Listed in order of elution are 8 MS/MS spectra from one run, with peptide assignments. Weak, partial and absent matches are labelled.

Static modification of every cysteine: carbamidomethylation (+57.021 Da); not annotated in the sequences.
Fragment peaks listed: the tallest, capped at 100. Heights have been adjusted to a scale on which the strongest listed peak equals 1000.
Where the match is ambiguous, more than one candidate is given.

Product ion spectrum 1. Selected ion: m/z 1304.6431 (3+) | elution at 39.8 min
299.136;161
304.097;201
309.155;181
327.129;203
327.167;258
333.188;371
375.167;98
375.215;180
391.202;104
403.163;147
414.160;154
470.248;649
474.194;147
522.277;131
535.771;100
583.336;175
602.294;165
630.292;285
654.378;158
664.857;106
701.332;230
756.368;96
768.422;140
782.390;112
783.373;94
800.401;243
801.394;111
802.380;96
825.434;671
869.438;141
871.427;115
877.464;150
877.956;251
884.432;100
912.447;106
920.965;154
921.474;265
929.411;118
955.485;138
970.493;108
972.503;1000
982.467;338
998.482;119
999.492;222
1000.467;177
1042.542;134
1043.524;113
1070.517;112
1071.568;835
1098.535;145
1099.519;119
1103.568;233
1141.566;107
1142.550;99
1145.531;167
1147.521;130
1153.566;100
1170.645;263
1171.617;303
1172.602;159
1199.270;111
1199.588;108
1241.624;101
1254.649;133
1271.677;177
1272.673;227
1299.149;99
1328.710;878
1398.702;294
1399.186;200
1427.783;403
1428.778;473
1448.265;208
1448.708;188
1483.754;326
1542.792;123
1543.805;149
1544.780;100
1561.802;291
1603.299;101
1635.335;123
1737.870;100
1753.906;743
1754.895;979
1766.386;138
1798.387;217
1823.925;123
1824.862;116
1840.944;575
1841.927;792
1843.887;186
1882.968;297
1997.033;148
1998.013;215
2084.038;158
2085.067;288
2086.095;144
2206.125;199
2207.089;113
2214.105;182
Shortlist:
1. NTTPTQM(+15.99)GVAVAQAALQ(+0.98)ESGVSPNDVGTVVFGNAIHSAR	0.70
2. NTTPTQM(+15.99)GVAVAQAALQESGVSPN(+0.98)DVGTVVFGNAIHSAR	0.10
3. NTTPTQM(+15.99)GVAVAQ(+0.98)AALQESGVSPNDVGTVVFGNAIHSAR	0.10
Protein match: Acetyl-CoA C-acetyltransferase (M513_10372, A0A085NEL3)
Protein's organism: Trichuris suis
Interpreted peaks (first sequence):
b3-H2O+ 299.14
int PTQ-H2O 309.16
int PND 327.13
int PTQ 327.17
y3+ 333.19
int SPND 414.16
y4+ 470.25
y5+ 583.34
int PTQM(+15.99)GV 630.29
y6+ 654.38
y13++ 664.86
y7+ 768.42
y8+ 825.43
y17++ 877.46
y18-NH3++ 912.45
y18++ 920.97
y18++ iso1 921.47
b9-NH3+ 929.41
y9-NH3+ 955.49
y19++ 970.49
y9+ 972.50
y21++ 1042.54
y10+ 1071.57
b11-H2O+ 1098.54
b11-NH3+ 1099.52
y11+ 1170.65
y36+++ 1199.27
y12-NH3+ 1254.65
y12+ 1271.68
y12+ iso1 1272.67
y26++ 1299.15
y13+ 1328.71
y28++ 1398.70
y14+ 1427.78
y14+ iso1 1428.78
y30++ 1483.75
y15+ 1542.79
y15+ iso1 1543.81
y32++ 1561.80
y33++ 1635.34
y17+ 1753.91
y17+ iso1 1754.90
y36++ 1798.39
y18-NH3+ 1823.93
b37-H2O++ 1824.86
y18+ 1840.94
y20+ 1997.03
y21+ 2084.04

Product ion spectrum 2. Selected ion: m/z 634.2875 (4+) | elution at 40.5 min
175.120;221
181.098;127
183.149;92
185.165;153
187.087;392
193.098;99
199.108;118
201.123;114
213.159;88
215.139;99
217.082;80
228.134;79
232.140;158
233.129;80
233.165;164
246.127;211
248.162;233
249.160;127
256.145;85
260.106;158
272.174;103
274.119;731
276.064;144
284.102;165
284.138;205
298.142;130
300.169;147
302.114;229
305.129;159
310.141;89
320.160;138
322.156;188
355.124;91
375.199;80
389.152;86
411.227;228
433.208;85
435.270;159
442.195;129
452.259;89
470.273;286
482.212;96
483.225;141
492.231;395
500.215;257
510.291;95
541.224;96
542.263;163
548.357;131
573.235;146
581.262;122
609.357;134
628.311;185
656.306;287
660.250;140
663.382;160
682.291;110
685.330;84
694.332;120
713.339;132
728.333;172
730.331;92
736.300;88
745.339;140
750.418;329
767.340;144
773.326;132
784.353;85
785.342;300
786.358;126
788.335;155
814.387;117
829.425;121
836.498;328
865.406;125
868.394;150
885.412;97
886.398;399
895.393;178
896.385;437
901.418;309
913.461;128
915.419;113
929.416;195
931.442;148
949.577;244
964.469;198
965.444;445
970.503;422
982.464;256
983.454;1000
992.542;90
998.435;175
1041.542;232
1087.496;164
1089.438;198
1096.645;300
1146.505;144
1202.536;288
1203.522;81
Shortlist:
1. DWKPWTDCLWYPTQ(+0.98)NMYTK	0.95
Molecular formula: C118H160N26O33S2
Interpreted peaks:
y2+ 248.16
a2+ 274.12
b2-H2O+ 284.10
b2+ 302.11
int DCL 389.15
y3+ 411.23
int PTQ(+0.98)N 442.20
y8-H2O++ 483.23
y8++ 492.23
int PWTD 500.22
y4+ 542.26
int PTQ(+0.98)NM 573.24
y5+ 656.31
int PWTDC 660.25
b5+ 713.34
int PTQ(+0.98)NMY 736.30
y6-H2O+ 767.34
int PWTDCL 773.33
y6+ 785.34
b6+ 814.39
y7-H2O+ 868.39
y7+ 886.40
a7+ 901.42
b7+ 929.42
y8-H2O+ 965.44
y8+ 983.45
b8+ 1089.44
y9+ 1146.51
b9+ 1202.54

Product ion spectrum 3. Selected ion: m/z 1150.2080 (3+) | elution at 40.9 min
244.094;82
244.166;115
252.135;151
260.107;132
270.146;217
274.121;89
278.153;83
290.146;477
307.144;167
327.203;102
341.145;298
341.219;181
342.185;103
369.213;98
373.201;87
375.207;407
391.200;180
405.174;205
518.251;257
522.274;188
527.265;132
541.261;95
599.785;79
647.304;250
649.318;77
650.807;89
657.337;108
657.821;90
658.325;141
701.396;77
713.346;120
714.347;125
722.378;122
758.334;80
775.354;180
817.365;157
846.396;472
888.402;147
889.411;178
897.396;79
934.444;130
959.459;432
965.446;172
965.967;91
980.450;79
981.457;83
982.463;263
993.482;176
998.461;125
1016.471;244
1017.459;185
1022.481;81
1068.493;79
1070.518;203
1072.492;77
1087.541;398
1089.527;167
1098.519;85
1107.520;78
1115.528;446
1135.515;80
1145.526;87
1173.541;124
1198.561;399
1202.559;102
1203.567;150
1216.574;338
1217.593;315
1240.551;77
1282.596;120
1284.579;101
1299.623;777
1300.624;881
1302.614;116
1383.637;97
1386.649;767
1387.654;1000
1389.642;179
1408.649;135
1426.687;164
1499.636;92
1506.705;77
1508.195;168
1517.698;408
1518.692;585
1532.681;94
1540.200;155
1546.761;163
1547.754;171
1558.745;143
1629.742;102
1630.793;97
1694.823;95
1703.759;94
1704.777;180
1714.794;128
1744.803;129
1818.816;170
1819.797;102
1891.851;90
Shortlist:
1. FATVTHCAAGVTPIMANWMSPDQLAQELDDR selected as M+3	0.60
2. FATVTHCAAGVTPIMAN(+0.98)WMSPDQLAQELDDR selected as M+2	0.35
Protein match: phosphoenolpyruvate carboxykinase (GTP) (M513_02015, A0A085MIT4)
Protein's organism: Trichuris suis
Interpreted peaks (first sequence):
int DQ 244.09
y2+ 290.15
int PDQ 341.15
int PIM 342.19
y3+ 405.17
y4+ 518.25
int PIMAN 527.27
b12-H2O++ 599.79
y5+ 647.30
b6+ 657.34
int PIMANW 713.35
int PIMANW iso1 714.35
y6-NH3+ 758.33
y6+ 775.35
b7+ 817.37
y7+ 846.40
b8+ 888.40
b8+ iso1 889.41
b9+ 959.46
b10-H2O+ 998.46
b10+ 1016.47
y9-NH3+ 1070.52
y9+ 1087.54
b11+ 1115.53
b12-H2O+ 1198.56
y10+ 1202.56
y10+ iso1 1203.57
b12+ 1216.57
y11-NH3+ 1282.60
y11+ 1299.62
b24++ 1300.62
y12+ 1386.65
y12+ iso1 1387.65
b14+ 1426.69
y13+ 1517.70
y13+ iso1 1518.69
y14+ 1703.76
y14+ iso1 1704.78

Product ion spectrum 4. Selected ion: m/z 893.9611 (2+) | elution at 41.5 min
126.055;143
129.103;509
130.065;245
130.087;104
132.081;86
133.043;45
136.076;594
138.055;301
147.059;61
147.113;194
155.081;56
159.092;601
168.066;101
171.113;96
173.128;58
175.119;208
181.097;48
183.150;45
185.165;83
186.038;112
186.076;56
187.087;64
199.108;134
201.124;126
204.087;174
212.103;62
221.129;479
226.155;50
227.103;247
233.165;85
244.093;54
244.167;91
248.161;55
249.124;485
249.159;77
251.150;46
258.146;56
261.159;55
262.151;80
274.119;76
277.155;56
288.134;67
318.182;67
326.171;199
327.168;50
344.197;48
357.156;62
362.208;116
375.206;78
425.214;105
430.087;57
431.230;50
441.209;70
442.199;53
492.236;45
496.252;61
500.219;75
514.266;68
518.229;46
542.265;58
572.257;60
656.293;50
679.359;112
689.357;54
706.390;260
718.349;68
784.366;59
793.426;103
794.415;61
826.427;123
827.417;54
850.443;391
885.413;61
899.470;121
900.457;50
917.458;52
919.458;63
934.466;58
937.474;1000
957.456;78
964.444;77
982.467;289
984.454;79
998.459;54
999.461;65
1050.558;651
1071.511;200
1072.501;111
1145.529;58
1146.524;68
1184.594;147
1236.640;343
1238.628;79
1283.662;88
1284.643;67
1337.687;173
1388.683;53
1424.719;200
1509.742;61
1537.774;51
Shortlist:
1. TFLSTWLSGSPALYSR selected as M+1	0.99
Molecular formula: C83H124N20O24
Interpreted peaks:
imm(Y) 136.08
imm(W) 159.09
int LS-CO 173.13
y1+ 175.12
int LS 201.12
a2+ 221.13
int FL-CO 233.17
b2+ 249.12
int LY-CO 249.16
int LSG 258.15
int FL 261.16
y2+ 262.15
int LY 277.16
int TW 288.13
b3-H2O+ 344.20
b3+ 362.21
y3+ 425.21
b4-H2O+ 431.23
y6-NH3+ 689.36
y6+ 706.39
y7+ 793.43
y8+ 850.44
y9-H2O+ 919.46
y9+ 937.47
y10+ 1050.56
y11+ 1236.64
y12+ 1337.69
y13+ 1424.72

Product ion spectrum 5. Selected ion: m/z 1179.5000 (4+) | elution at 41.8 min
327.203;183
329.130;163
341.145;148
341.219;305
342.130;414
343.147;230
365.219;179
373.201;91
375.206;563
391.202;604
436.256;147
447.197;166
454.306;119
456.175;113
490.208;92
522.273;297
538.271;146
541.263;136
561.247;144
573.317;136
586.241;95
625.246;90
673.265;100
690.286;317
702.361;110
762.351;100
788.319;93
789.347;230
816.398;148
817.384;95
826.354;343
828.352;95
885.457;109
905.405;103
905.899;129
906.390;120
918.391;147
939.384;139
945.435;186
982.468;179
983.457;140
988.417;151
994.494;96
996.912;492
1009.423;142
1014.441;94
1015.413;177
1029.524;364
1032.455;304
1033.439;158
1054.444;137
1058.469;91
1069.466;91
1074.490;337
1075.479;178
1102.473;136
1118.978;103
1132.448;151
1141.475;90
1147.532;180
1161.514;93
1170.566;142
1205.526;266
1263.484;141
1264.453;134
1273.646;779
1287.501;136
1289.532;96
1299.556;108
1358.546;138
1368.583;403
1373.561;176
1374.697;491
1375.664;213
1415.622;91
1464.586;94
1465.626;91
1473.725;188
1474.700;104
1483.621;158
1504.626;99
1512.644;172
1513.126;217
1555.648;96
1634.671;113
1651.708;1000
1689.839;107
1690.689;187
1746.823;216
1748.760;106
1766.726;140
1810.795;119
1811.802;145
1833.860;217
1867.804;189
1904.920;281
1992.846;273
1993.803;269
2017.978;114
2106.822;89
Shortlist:
1. LSETQCGYYCISNLPWYNEVENPEDPADYMEENEHAAFK selected as M+2	0.30
2. LSETQCGYYCISNLPWYNEVEN(+0.98)PEDPADYMEENEHAAFK selected as M+1	0.30
3. LSETQCGYYCISN(+0.98)LPWYNEVENPEDPADYMEENEHAAFK selected as M+1	0.20
4. LSETQCGYYCISNLPWYN(+0.98)EVENPEDPADYMEENEHAAFK selected as M+1	0.10
Protein match: Tyrosinase copper-binding domain-containing protein (M513_03173, A0A085N949)
Protein's organism: Trichuris suis
Interpreted peaks (first sequence):
int ENP 341.15
int PED 342.13
y3+ 365.22
y4+ 436.26
int NPED 456.18
b5-H2O+ 541.26
int PWYN 561.25
y5+ 573.32
int PEDPAD 625.25
int PWYNE 690.29
y6+ 702.36
y7+ 816.40
y14++ 826.35
b8+ 939.38
y8+ 945.44
y17-NH3++ 988.42
y17++ 996.91
y9+ 1074.49
b9+ 1102.47
y10+ 1205.53
y22++ 1289.53
b11-NH3+ 1358.55
y11+ 1368.58
y12-H2O+ 1465.63
y12+ 1483.62
y25++ 1512.64
y14-NH3+ 1634.67
y14+ 1651.71
y15+ 1766.73
y17+ 1992.85

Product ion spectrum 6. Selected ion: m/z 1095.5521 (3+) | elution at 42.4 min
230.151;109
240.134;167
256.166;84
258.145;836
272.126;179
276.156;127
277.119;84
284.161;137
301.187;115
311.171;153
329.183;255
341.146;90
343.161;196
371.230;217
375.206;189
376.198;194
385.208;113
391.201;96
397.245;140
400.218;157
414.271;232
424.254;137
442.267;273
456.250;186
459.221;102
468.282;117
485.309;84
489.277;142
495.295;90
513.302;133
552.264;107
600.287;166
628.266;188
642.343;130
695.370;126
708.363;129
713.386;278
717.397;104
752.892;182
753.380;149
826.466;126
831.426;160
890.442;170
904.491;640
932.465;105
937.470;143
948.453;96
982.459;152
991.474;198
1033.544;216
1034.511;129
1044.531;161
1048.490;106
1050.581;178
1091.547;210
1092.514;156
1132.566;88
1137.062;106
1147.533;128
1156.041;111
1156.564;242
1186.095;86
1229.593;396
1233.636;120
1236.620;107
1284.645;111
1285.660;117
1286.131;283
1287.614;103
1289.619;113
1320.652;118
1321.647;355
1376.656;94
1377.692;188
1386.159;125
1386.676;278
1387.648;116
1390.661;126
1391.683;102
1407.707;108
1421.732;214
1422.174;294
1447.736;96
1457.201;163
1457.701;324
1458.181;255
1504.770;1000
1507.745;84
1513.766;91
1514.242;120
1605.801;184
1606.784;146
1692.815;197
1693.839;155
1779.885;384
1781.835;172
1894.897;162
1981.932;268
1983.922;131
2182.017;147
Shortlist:
1. SGILAAEAIFESLSDSSTPSSTVEPVRFEEK selected as M+1	0.99
Molecular formula: C143H227N35O53
Interpreted peaks:
a3+ 230.15
b3-H2O+ 240.13
int LAA 256.17
b3+ 258.15
int AAE 272.13
y2+ 276.16
int FE 277.12
int AAEA 343.16
b4+ 371.23
int LAAE 385.21
a5+ 414.27
b5-H2O+ 424.25
b5+ 442.27
a6+ 485.31
b6-H2O+ 495.30
b6+ 513.30
y4+ 552.26
b7+ 642.34
b8-H2O+ 695.37
y5+ 708.36
b8+ 713.39
y13++ 752.89
b9+ 826.47
y16++ 890.44
y7+ 904.49
y18-H2O++ 982.46
y18++ 991.47
y8+ 1033.54
y20++ 1091.55
y21-NH3++ 1147.53
y21++ 1156.04
y22++ 1229.59
y10+ 1233.64
y23++ 1286.13
y24++ 1321.65
y25++ 1386.16
y12-NH3+ 1390.66
y12+ 1407.71
y27++ 1457.20
y27++ iso1 1457.70
b15+ 1504.77
y28++ 1513.77
y14+ 1605.80
y15+ 1692.82
b18+ 1779.89
y17+ 1894.90
y18+ 1981.93
y20+ 2182.02

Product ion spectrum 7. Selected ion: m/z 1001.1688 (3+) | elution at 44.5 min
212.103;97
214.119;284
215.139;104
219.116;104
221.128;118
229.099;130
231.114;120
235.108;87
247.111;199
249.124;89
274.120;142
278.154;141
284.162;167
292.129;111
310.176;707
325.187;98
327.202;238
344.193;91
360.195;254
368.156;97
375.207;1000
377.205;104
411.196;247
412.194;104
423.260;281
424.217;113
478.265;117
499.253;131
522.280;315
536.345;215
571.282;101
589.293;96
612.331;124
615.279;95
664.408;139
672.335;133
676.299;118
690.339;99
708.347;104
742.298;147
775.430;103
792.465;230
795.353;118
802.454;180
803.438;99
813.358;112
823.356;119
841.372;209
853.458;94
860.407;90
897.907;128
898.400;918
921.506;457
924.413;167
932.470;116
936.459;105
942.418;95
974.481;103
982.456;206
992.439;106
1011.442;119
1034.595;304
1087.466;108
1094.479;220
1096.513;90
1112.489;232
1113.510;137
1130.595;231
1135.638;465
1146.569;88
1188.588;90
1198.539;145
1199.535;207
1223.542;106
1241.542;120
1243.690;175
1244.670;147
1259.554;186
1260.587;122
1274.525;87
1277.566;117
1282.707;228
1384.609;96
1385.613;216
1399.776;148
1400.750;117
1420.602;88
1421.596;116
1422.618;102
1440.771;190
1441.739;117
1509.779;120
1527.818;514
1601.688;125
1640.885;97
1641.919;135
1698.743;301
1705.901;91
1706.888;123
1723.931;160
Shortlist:
1. FSGFTSDVTSTFPVSGTFTLEQQLIYK selected as M+1	0.99
Molecular formula: C139H206N30O44
Interpreted peaks:
b2+ 235.11
b3-H2O+ 274.12
int PVS 284.16
b3+ 292.13
y2+ 310.18
y3+ 423.26
int LEQQ 499.25
y4+ 536.35
y5+ 664.41
b7+ 742.30
y6-NH3+ 775.43
y6+ 792.47
b8-H2O+ 823.36
b8+ 841.37
y15-H2O++ 853.46
y7+ 921.51
b9-H2O+ 924.41
b9+ 942.42
b10-H2O+ 1011.44
y8+ 1034.60
b11-H2O+ 1112.49
y9+ 1135.64
b12-H2O+ 1259.55
b12+ 1277.57
y10+ 1282.71
y12+ 1440.77
y13-H2O+ 1509.78
y13+ 1527.82
y15-H2O+ 1705.90
y15-NH3+ 1706.89
y15+ 1723.93

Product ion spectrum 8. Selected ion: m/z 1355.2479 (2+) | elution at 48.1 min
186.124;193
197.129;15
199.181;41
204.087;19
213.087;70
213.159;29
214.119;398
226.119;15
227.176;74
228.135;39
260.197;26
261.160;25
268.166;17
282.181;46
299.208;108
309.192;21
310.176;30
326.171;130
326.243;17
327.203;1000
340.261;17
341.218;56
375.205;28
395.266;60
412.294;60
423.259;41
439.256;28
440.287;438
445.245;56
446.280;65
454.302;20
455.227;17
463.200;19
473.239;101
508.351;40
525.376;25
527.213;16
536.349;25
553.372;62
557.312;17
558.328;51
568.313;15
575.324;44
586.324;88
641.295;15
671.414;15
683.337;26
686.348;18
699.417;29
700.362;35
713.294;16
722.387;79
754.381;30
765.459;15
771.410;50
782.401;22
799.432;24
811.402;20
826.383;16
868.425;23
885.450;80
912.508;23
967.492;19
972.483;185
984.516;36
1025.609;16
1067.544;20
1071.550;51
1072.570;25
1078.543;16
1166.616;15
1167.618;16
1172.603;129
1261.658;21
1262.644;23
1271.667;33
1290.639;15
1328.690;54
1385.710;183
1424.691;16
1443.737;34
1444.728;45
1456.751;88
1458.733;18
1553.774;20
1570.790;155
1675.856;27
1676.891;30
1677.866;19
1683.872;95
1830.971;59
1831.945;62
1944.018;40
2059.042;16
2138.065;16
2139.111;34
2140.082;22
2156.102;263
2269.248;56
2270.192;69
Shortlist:
1. NVLILPDLFINAGGVTVSYFEWLK selected as M+1	0.99
Molecular formula: C131H198N28O34
Interpreted peaks:
a2+ 186.12
int LI-CO 199.18
int PD 213.09
int VL 213.16
b2+ 214.12
int LI 227.18
int IN 228.14
y2+ 260.20
int LF 261.16
a3+ 299.21
b3-H2O+ 309.19
b3-NH3+ 310.18
int LPD 326.17
int VLI 326.24
b3+ 327.20
int LIL 340.26
int FIN 375.21
a4+ 412.29
b4-NH3+ 423.26
int ILPD 439.26
b4+ 440.29
y3+ 446.28
int FEW 463.20
int PDLF 473.24
a5+ 525.38
int SYFE 527.21
b5-NH3+ 536.35
b5+ 553.37
y4-H2O+ 557.31
y4+ 575.32
int PDLFI 586.32
int PDLFIN 700.36
y5+ 722.39
b7+ 765.46
y6-NH3+ 868.43
y6+ 885.45
y7+ 972.48
b9+ 1025.61
y8+ 1071.55
y9+ 1172.60
y10+ 1271.67
y11+ 1328.69
y12+ 1385.71
y13+ 1456.75
y14-NH3+ 1553.77
y14+ 1570.79
y15+ 1683.87
y17+ 1944.02
y18+ 2059.04
y19+ 2156.10

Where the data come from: Sample from Trichuris suis. Proteolysis: trypsin. The measurements were made on Q Exactive.